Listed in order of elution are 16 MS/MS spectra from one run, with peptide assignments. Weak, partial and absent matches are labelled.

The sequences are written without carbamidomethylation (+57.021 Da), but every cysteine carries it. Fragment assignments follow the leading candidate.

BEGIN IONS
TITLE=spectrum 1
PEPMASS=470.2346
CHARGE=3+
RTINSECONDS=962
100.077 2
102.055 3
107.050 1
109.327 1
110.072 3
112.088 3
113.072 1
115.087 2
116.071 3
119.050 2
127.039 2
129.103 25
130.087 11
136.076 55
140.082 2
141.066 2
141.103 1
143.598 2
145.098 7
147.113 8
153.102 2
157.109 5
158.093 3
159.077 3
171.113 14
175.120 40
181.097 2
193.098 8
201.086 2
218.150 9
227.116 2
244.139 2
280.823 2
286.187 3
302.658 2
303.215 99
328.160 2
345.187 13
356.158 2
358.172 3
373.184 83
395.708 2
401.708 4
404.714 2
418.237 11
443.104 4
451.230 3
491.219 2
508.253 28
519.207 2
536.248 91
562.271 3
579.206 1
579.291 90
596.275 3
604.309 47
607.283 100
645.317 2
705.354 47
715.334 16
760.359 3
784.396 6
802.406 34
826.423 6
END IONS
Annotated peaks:
- y(1) +R, 175.120
- y(2) +K, 303.215
- y(3) +D, 418.237
- y(5) +GE, 604.309
- y(5)²⁺, 302.658
- y(6) +T, 705.354
- y(7) +P, 802.406
- y(7)²⁺, 401.708
- b(2) +RS, 244.139
- b(3) +E, 373.184
- b(4) +Y, 536.248
- b(5) +A, 607.283
- y(1)-H2O, 157.109
- y(1)-NH3, 158.093
- y(2)-NH3, 286.187
- y(2)-NH3²⁺, 143.598
- y(7)-H2O, 784.396
- b(2)-NH3, 227.116
- b(3)-NH3, 356.158
- a(3), 345.187
- a(4), 508.253
- a(5), 579.291
- internal TG-H2O, 141.066
- internal TG, 159.077
- imm E, 102.055
- imm R-NH3, 112.088
- imm Y, 136.076
Top hit: RSEYAPTGEDKR
Probability correct: 99%
Other possibilities: -
Modified residues: none
Formula: C58H93N19O22
Bonds covered: 9 of 11
Order not fixed by the main ion series: R1-S2, G8-E9

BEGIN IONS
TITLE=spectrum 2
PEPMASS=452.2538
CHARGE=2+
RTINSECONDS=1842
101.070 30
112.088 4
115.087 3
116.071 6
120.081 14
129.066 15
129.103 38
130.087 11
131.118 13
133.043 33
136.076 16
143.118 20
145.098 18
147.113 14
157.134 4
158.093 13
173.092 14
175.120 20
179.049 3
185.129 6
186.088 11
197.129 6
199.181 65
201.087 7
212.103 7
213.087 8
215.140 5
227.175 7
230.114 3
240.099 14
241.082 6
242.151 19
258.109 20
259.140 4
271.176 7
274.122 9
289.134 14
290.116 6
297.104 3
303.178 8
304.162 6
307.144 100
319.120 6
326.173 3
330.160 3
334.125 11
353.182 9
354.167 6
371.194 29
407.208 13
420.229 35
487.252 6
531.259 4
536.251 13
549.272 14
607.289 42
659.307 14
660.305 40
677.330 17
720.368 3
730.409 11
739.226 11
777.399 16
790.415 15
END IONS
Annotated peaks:
- y(1) +K, 147.113
- y(2) +C, 307.144
- y(3) +I, 420.229
- y(4) +E, 549.272
- y(5) +Q, 677.330
- y(6) +L, 790.415
- b(2) +IL, 227.175
- y(1)-H2O, 129.103
- y(1)-NH3, 130.087
- y(2)-H2O, 289.134
- y(2)-NH3, 290.116
- y(4)-H2O, 531.259
- y(5)-NH3, 660.305
- y(5)-H2O²⁺, 330.160
- a(2), 199.181
- internal LQE-H2O, 353.182
- internal LQE, 371.194
- imm Q, 101.070
- imm C(cam), 133.043
Top hit: ILQEICK
Probability correct: 99%
Other possibilities: -
Modified residues: only the fixed ones
Formula: C39H70N10O12S
Bonds covered: 6 of 6
Order not fixed by the main ion series: none
Probable second peptide in the scan: GAGLAEMTR (2+, m/z 453.23): b(2) 129.066, y(1) 175.120, b(3) 186.088, y(3) 407.208, y(4) 536.251, y(5) 607.289, y(6) 720.368, y(7) 777.399

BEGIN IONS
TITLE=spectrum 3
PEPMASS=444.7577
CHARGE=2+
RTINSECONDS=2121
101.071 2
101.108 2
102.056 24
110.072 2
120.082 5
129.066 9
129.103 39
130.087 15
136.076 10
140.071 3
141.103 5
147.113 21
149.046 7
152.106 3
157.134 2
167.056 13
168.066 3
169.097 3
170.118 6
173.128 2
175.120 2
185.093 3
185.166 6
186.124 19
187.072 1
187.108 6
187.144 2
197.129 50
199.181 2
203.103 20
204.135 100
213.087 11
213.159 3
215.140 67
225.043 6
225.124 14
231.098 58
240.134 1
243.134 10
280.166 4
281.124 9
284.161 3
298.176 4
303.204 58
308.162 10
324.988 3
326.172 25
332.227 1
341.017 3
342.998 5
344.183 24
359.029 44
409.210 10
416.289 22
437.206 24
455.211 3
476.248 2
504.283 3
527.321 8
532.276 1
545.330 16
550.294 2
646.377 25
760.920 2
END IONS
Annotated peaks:
- y(1) +K, 147.113
- y(2) +G, 204.135
- y(3) +V, 303.204
- y(4) +I, 416.289
- y(5) +E, 545.330
- y(6) +T, 646.377
- b(2) +EL, 243.134
- b(3) +T, 344.183
- y(1)-H2O, 129.103
- y(1)-NH3, 130.087
- y(2)-H2O, 186.124
- y(2)-NH3, 187.108
- y(5)-H2O, 527.321
- b(2)-H2O, 225.124
- b(3)-H2O, 326.172
- b(4)-H2O, 455.211
- a(1), 102.056
- a(2), 215.140
- internal IV-CO, 185.166
- internal TE-CO, 203.103
- internal TE-H2O, 213.087
- internal IV, 213.159
- internal TE, 231.098
- imm K, 101.108
Top hit: ELTEIVGK
Probability correct: 99%
Other possibilities: -
Modified residues: none
Formula: C39H69N9O14
Bonds covered: 6 of 7
Order not fixed by the main ion series: E1-L2

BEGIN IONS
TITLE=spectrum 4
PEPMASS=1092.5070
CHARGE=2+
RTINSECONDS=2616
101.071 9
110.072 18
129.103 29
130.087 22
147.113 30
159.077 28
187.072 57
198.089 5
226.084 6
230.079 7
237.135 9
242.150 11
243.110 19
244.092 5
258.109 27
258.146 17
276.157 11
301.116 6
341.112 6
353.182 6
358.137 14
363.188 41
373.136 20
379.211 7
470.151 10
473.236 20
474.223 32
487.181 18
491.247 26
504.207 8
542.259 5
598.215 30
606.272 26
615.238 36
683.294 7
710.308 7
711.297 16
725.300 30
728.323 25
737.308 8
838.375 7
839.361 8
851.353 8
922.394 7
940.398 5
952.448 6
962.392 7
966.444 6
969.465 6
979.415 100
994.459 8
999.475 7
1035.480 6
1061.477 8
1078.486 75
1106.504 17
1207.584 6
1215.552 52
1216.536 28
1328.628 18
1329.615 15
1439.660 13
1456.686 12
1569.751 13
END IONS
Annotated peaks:
- y(1) +K, 147.113
- y(2) +E, 276.157
- y(3) +S, 363.188
- y(4) +Q, 491.247
- y(5) +D, 606.272
- y(6) +M, 737.308
- y(7) +N, 851.353
- y(8) +A, 922.394
- y(9) +G, 979.415
- y(10) +V, 1078.486
- y(11) +H, 1215.552
- y(12) +L, 1328.628
- y(13) +Q, 1456.686
- y(18)²⁺, 999.475
- b(2) +DA, 187.072
- b(3) +A, 258.109
- b(4) +D, 373.136
- b(5) +N, 487.181
- b(6) +Q, 615.238
- b(7) +L, 728.323
- b(9) +QL, 969.465
- y(1)-H2O, 129.103
- y(1)-NH3, 130.087
- y(2)-H2O, 258.146
- y(4)-H2O, 473.236
- y(4)-NH3, 474.223
- y(9)-NH3, 962.392
- y(13)-NH3, 1439.660
- b(5)-NH3, 470.151
- b(6)-NH3, 598.215
- b(7)-H2O, 710.308
- b(7)-NH3, 711.297
- b(8)-H2O, 838.375
- b(8)-NH3, 839.361
- a(2), 159.077
- internal DN, 230.079
- internal HV, 237.135
- internal QL, 242.150
- internal NQ, 243.110
- internal DQ, 244.092
- internal ADN, 301.116
- internal DNQ, 358.137
- internal QLH, 379.211
- imm Q, 101.071
- imm H, 110.072
Top hit: DAADNQLQLHVGANMDQSEK
Probability correct: 99%
Other possibilities: -
Modified residues: none
Formula: C88H142N28O35S
Bonds covered: 18 of 19
Order not fixed by the main ion series: D1-A2

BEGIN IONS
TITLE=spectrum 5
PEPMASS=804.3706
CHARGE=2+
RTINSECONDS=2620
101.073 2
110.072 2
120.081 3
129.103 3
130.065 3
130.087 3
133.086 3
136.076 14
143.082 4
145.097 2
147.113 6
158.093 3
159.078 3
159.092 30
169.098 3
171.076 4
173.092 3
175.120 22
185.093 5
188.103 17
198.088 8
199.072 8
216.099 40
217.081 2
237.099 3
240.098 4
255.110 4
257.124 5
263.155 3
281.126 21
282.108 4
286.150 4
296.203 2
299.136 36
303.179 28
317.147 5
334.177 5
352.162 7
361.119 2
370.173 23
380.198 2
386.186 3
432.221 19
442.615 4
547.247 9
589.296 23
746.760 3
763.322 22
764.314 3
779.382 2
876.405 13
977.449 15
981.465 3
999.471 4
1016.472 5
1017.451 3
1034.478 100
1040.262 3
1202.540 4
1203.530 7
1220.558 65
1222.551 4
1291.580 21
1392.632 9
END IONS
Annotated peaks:
- y(1) +R, 175.120
- y(2) +Q, 303.179
- y(3) +E, 432.221
- y(4) +D, 547.247
- y(6) +SE, 763.322
- y(7) +L, 876.405
- y(8) +T, 977.449
- y(9) +G, 1034.478
- y(10) +W, 1220.558
- y(12) +TA, 1392.632
- b(2) +NT, 216.099
- b(3) +T, 317.147
- y(1)-NH3, 158.093
- y(2)-NH3, 286.150
- y(9)-H2O, 1016.472
- y(9)-NH3, 1017.451
- y(10)-H2O, 1202.540
- y(10)-NH3, 1203.530
- b(2)-H2O, 198.088
- b(2)-NH3, 199.072
- b(3)-H2O, 299.136
- b(4)-H2O, 370.173
- a(2), 188.103
- internal TA-CO, 145.097
- internal GT, 159.078
- internal TA, 173.092
- internal SE, 217.081
- imm Q, 101.073
- imm W, 159.092
Top hit: NTTAWGTLSEDEQR
Probability correct: 99%
Other possibilities: -
Modified residues: none
Formula: C66H102N20O27
Bonds covered: 11 of 13
Order not fixed by the main ion series: N1-T2, S9-E10

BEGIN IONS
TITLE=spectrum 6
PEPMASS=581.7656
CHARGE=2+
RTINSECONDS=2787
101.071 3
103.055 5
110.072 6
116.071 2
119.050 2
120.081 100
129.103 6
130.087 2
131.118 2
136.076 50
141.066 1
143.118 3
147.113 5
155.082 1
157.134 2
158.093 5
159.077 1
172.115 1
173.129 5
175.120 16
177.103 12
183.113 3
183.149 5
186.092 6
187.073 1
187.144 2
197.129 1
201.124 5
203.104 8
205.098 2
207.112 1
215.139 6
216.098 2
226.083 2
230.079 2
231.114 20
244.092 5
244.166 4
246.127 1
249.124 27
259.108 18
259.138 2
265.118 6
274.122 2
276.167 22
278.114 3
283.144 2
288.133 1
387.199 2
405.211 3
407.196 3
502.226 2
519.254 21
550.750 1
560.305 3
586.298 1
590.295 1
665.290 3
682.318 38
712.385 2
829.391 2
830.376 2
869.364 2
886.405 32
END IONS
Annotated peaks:
- y(1) +R, 175.120
- y(2) +T, 276.167
- y(3) +E, 405.211
- y(4) +N, 519.254
- y(5) +Y, 682.318
- y(6) +F, 829.391
- y(7) +G, 886.405
- y(1)-NH3, 158.093
- y(2)-NH3, 259.138
- y(3)-H2O, 387.199
- y(4)-NH3, 502.226
- y(5)-NH3, 665.290
- b(2)-H2O, 259.108
- a(2), 249.124
- internal FG-CO, 177.103
- internal FG, 205.098
- internal NE-CO, 216.098
- internal NE-H2O, 226.083
- internal NE, 244.092
- internal YN, 278.114
- imm F, 120.081
- imm Y, 136.076
Top hit: EFGFYNETR
Probability correct: 99%
Other possibilities: -
Modified residues: none
Formula: C53H71N13O17
Bonds covered: 7 of 8
Order not fixed by the main ion series: E1-F2

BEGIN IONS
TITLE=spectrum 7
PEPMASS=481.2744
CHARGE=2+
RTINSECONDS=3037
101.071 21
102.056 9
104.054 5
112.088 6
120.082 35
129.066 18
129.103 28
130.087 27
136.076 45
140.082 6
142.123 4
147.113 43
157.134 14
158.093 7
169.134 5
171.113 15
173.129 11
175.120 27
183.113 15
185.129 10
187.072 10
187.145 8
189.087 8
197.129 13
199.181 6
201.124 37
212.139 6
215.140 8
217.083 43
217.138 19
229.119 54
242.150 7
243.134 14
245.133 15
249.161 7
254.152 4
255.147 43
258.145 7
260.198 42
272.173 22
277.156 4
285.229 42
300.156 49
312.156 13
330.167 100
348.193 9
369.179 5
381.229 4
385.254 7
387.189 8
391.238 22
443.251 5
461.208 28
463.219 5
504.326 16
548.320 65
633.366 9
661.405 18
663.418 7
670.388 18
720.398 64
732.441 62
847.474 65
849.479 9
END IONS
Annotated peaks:
- y(1) +K, 147.113
- y(2) +I, 260.198
- y(3) +M, 391.238
- y(4) +L, 504.326
- y(5) +E, 633.366
- y(6) +S, 720.398
- b(2) +AG, 129.066
- b(3) +L, 242.150
- y(1)-H2O, 129.103
- y(1)-NH3, 130.087
- a(2), 101.071
- internal GLS, 258.145
- internal LSE-H2O, 312.156
- internal LSE, 330.167
- internal GLSE, 387.189
- internal LSEL, 443.251
- internal SELM, 461.208
- imm E, 102.056
- imm M, 104.054
Top hit: AGLSELMIK
Probability correct: 99%
Other possibilities: -
Modified residues: none
Formula: C42H76N10O13S
Bonds covered: 7 of 8
Order not fixed by the main ion series: A1-G2

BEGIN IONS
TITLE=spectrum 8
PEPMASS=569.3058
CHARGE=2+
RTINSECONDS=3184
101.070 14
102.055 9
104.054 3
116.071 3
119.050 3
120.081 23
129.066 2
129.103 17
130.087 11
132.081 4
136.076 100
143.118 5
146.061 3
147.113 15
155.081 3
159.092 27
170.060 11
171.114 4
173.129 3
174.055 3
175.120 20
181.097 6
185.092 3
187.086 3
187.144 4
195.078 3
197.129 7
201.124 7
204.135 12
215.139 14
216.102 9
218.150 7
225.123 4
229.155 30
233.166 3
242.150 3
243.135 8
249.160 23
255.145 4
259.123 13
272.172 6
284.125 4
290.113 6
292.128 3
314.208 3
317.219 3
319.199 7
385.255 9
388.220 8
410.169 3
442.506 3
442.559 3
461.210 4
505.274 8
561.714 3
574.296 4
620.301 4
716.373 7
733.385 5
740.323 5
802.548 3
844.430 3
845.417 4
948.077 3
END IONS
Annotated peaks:
- y(1) +K, 147.113
- y(2) +A, 218.150
- y(3) +T, 319.199
- y(4) +W, 505.274
- y(5) +D, 620.301
- y(6) +L, 733.385
- y(1)-H2O, 129.103
- y(1)-NH3, 130.087
- y(2)-NH3, 201.124
- y(7)-NH3, 844.430
- a(2), 249.160
- internal QL, 242.150
- internal YQ, 292.128
- imm Q, 101.070
- imm Y, 136.076
- imm W, 159.092
Top hit: LYQLDWTAK
Probability correct: 98%
Other possibilities: -
Modified residues: none
Formula: C54H80N12O15
Bonds covered: 6 of 8
Order not fixed by the main ion series: L1-Q3

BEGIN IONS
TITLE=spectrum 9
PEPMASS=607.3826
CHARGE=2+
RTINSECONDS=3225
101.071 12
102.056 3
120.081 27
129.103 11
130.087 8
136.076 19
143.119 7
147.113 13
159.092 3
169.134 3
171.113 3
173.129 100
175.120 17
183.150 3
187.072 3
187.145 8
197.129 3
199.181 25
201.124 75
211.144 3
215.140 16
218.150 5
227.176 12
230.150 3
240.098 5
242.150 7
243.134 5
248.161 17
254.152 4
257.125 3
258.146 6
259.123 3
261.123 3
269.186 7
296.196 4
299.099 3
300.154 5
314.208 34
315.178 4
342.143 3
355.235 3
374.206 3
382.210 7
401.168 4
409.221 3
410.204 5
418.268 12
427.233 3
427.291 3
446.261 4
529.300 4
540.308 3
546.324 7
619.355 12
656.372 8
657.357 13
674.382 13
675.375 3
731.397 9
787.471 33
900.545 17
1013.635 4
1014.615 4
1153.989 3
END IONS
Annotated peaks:
- y(1) +K, 147.113
- y(2) +T, 248.161
- y(4) +GI, 418.268
- y(5) +Q, 546.324
- y(6) +Q, 674.382
- y(7) +I, 787.471
- y(8) +L, 900.545
- y(9) +L, 1013.635
- b(2) +SL, 201.124
- b(3) +L, 314.208
- b(4) +L, 427.291
- y(1)-H2O, 129.103
- y(1)-NH3, 130.087
- y(2)-H2O, 230.150
- y(5)-NH3, 529.300
- y(6)-H2O, 656.372
- y(6)-NH3, 657.357
- b(3)-H2O, 296.196
- a(2), 173.129
- internal GI-CO, 143.119
- internal GI, 171.113
- internal IT-CO, 187.145
- internal IT-H2O, 197.129
- internal LL-CO, 199.181
- internal IT, 215.140
- internal LL, 227.176
- internal IQ, 242.150
- internal QQ, 257.125
- internal LIQ, 355.235
- internal IQQG, 427.233
- imm Q, 101.071
Top hit: SLLLIQQGITK
Probability correct: 99%
Other possibilities: -
Modified residues: none
Formula: C55H100N14O16
Bonds covered: 8 of 10
Order not fixed by the main ion series: S1-L2, G8-I9

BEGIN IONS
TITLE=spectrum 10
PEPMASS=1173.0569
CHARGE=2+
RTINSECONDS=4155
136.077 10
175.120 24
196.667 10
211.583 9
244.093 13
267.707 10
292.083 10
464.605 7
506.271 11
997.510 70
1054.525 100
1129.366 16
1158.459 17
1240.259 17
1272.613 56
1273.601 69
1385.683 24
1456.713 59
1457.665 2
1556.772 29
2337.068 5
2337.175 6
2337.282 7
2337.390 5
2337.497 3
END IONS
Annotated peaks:
- y(1) +R, 175.120
- y(4) +SML, 506.271
- y(9), 997.510
- y(10) +G, 1054.525
- y(12) +SM, 1272.613
- y(13) +I, 1385.683
- y(14) +A, 1456.713
- b(2) +DQ, 244.093
Top hit: DQTGCEVVAISMGPPPAESMLR
Probability correct: 90%
Other possibilities: -
Modified residues: only the fixed ones
Formula: C97H161N27O34S3
Bonds covered: 8 of 21
Order not fixed by the main ion series: D1-Q2, T3-V8, S11-M12, P14-E18, S19-L21

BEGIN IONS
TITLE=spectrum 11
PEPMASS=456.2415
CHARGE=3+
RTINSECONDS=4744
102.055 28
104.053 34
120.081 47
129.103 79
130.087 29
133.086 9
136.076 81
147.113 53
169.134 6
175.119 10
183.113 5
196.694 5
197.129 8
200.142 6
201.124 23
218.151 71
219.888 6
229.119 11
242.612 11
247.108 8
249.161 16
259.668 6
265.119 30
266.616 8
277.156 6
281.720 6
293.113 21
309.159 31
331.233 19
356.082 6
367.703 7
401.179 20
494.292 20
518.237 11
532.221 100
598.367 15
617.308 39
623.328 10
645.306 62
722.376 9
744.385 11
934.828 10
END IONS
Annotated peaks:
- y(1) +K, 147.113
- y(2) +A, 218.151
- y(3) +I, 331.233
- y(4) +Y, 494.292
- y(5) +E, 623.328
- b(4), 532.221
- b(4)²⁺, 266.616
- b(5) +L, 645.306
- b(6) +V, 744.385
- y(1)-H2O, 129.103
- y(1)-NH3, 130.087
- y(2)-H2O, 200.142
- y(2)-NH3, 201.124
- a(5), 617.308
- internal DL, 229.119
- internal YI-CO, 249.161
- internal EY-CO, 265.119
- internal YI, 277.156
- internal EY, 293.113
- internal ERD, 401.179
- imm E, 102.055
- imm M, 104.053
- imm Y, 136.076
Top hit: MERDLVEYIAK
Probability correct: 99%
Other possibilities: -
Modified residues: none
Formula: C60H99N15O19S
Bonds covered: 7 of 10
Order not fixed by the main ion series: M1-D4

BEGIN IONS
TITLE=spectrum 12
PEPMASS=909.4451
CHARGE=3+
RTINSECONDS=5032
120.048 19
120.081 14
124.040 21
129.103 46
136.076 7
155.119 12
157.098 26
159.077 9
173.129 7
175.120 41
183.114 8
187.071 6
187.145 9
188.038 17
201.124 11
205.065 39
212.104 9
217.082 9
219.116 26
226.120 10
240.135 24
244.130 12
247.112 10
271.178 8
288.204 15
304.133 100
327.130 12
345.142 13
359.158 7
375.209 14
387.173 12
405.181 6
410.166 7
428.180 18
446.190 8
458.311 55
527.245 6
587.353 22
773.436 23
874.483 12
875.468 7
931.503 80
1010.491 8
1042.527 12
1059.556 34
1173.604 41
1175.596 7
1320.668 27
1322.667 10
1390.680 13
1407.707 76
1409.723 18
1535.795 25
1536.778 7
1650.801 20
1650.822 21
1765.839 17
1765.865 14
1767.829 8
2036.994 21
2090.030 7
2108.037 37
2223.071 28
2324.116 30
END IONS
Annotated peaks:
- y(1) +R, 175.120
- y(2) +I, 288.204
- y(4) +GI, 458.311
- y(5) +E, 587.353
- y(6) +W, 773.436
- y(7) +T, 874.483
- y(8) +G, 931.503
- y(9) +Q, 1059.556
- y(10) +N, 1173.604
- y(11) +F, 1320.668
- y(12) +S, 1407.707
- y(13) +K, 1535.795
- y(14) +D, 1650.822
- y(15) +D, 1765.839
- y(18) +GTI, 2036.994
- y(19) +A, 2108.037
- y(20) +D, 2223.071
- y(21) +T, 2324.116
- b(2) +VG, 157.098
- b(3) +M(ox), 304.133
- y(2)-NH3, 271.178
- y(9)-NH3, 1042.527
- y(12)-NH3, 1390.680
- y(18)-NH3²⁺, 1010.491
- y(19)-H2O, 2090.030
- b(3)-CH4SO, 240.135
- a(2), 129.103
- internal GT, 159.077
- internal VT-CO, 173.129
- internal VT-H2O, 183.114
- internal DA, 187.071
- internal VT, 201.124
- internal GM(ox), 205.065
- internal TD, 217.082
- internal M(ox)V-CO, 219.116
- internal DK, 244.130
- internal M(ox)V, 247.112
- internal TDAG, 345.142
- internal DDK, 359.158
- internal GM(ox)VT, 405.181
- internal DDKS, 446.190
- imm F, 120.081
Top hit: VGM(ox)VTDAGTIDDKSFNQGTWEGIIR
Probability correct: 99%
Other possibilities: -
Modified residues: oxidation on M3
Formula: C117H184N32O41S
Bonds covered: 20 of 24
Order not fixed by the main ion series: V1-G2, G8-I10, G22-I23

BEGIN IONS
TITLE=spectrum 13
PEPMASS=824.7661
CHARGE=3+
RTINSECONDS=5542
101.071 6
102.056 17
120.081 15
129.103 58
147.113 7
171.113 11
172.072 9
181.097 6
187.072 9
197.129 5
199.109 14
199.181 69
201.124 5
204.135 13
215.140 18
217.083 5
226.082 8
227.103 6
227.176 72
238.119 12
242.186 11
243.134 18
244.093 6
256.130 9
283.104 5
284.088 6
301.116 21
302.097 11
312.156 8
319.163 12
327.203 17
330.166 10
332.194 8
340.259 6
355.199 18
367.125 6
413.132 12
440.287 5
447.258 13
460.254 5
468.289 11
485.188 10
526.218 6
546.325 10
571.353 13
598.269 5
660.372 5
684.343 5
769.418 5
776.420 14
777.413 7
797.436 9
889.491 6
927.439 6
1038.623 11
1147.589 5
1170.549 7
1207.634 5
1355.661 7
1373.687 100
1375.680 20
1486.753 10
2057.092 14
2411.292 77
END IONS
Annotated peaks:
- y(1) +K, 147.113
- y(3) +GQ, 332.194
- y(4) +Q, 460.254
- y(6) +SL, 660.372
- b(2) +IG, 171.113
- y(1)-H2O, 129.103
- imm Q, 101.071
- imm E, 102.056
- imm F, 120.081
Top hit: IGIFAAEQQEIENIQQSLQGQK
Probability correct: 60%
Other possibilities: -

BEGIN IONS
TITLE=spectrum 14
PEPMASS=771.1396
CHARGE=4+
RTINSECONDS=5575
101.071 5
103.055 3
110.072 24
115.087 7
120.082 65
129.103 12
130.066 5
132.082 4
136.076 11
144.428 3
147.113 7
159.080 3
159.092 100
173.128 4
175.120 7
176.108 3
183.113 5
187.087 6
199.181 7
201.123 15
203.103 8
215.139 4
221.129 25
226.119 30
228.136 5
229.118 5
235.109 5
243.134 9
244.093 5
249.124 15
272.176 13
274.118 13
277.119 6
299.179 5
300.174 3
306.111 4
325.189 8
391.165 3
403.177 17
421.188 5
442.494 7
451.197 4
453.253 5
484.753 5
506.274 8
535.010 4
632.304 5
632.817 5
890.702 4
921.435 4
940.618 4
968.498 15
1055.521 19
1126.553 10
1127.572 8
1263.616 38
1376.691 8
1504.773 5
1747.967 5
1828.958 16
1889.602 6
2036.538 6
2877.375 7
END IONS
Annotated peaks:
- y(1) +R, 175.120
- y(4) +VMT, 506.274
- y(8), 968.498
- y(8)²⁺, 484.753
- y(9) +S, 1055.521
- y(10) +A, 1126.553
- y(11) +H, 1263.616
- y(12) +I, 1376.691
- y(13) +Q, 1504.773
- y(16) +PQV, 1828.958
- b(2) +FS, 235.109
- b(3) +W, 421.188
- b(3)-H2O, 403.177
- internal VT-CO, 173.128
- internal VT-H2O, 183.113
- internal VT, 201.123
- internal IE-CO, 215.139
- internal TF-CO, 221.129
- internal PQ, 226.119
- internal QV, 228.136
- internal EV, 229.118
- internal IE, 243.134
- internal EN, 244.093
- internal TF, 249.124
- internal SW, 274.118
- internal FE, 277.119
- internal PQV, 325.189
- imm Q, 101.071
- imm H, 110.072
- imm F, 120.082
- imm W, 159.092
Top hit: FSWIEVTFENPQVQIHASPEHVVMTR
Probability correct: 90%
Other possibilities: -
Modified residues: none
Formula: C140H209N37O40S
Bonds covered: 11 of 25
Order not fixed by the main ion series: F1-S2, I4-N10, P11-V13, P19-V22, V23-T25

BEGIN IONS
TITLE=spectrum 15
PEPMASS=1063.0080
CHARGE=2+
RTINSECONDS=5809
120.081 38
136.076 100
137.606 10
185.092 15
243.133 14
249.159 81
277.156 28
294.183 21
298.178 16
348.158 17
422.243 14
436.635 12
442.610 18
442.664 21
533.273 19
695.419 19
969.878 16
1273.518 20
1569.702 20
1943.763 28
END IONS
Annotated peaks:
- y(2) +FK, 294.183
- y(3) +Q, 422.243
- b(2) +IY, 277.156
- y(4)-H2O, 533.273
- a(2), 249.159
- internal IE, 243.133
- internal AFE, 348.158
- imm F, 120.081
- imm Y, 136.076
Top hit: IYTTIEEYLDDAFEQFK
Probability correct: 60%
Other possibilities: -

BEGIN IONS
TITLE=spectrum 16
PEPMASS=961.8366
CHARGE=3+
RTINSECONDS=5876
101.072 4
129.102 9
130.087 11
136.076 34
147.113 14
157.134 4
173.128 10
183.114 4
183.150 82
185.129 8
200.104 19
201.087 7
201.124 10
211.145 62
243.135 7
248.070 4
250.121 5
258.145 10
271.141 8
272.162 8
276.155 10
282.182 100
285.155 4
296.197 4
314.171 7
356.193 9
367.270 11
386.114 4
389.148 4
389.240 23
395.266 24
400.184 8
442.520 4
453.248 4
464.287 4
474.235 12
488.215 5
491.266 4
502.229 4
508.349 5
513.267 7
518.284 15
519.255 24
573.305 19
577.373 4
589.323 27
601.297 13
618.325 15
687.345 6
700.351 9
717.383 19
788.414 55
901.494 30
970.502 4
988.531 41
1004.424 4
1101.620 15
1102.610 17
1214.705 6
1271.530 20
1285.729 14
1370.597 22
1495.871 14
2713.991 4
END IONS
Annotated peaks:
- y(1) +K, 147.113
- y(2) +E, 276.155
- y(3) +L, 389.240
- y(4) +E, 518.284
- y(5) +A, 589.323
- y(6) +Q, 717.383
- y(7) +A, 788.414
- y(8) +I, 901.494
- y(9) +S, 988.531
- y(10) +L, 1101.620
- y(11) +L, 1214.705
- y(12) +A, 1285.729
- y(14) +PI, 1495.871
- b(4), 356.193
- b(5) +Y, 519.255
- b(6) +V, 618.325
- y(1)-H2O, 129.102
- y(1)-NH3, 130.087
- y(2)-H2O, 258.145
- y(6)-NH3, 700.351
- b(5)-NH3, 502.229
- b(6)-NH3, 601.297
- b(7)-H2O, 687.345
- b(12)-H2O, 1271.530
- b(13)-H2O, 1370.597
- a(2), 101.072
- internal IA-CO, 157.134
- internal LS-CO, 173.128
- internal LS-H2O, 183.114
- internal PI-CO, 183.150
- internal IA, 185.129
- internal AQ, 200.104
- internal AE, 201.087
- internal LS, 201.124
- internal PI, 211.145
- internal EL, 243.135
- internal SC, 248.070
- internal AQA, 271.141
- internal SIA, 272.162
- internal PIA, 282.182
- internal GLN, 285.155
- internal AEL, 314.171
- internal PIAL, 395.266
- internal AQAE, 400.184
- internal PIALL, 508.349
- imm Y, 136.076
Top hit: AGLNYVSCSSYSVPIALLSIAQAELEK
Probability correct: 99%
Other possibilities: -
Modified residues: only the fixed ones
Formula: C128H207N31O42S
Bonds covered: 16 of 26
Order not fixed by the main ion series: A1-N4, S7-V13, P14-I15

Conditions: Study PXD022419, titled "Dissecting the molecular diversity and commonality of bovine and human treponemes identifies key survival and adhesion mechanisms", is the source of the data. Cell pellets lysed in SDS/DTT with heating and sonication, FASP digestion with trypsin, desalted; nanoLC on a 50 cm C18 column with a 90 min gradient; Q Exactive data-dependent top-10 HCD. Conditions of this sample: organism: Treponema sp. T19; material: cell pellet. Proteins were cut into peptides with trypsin. Recorded on Q Exactive.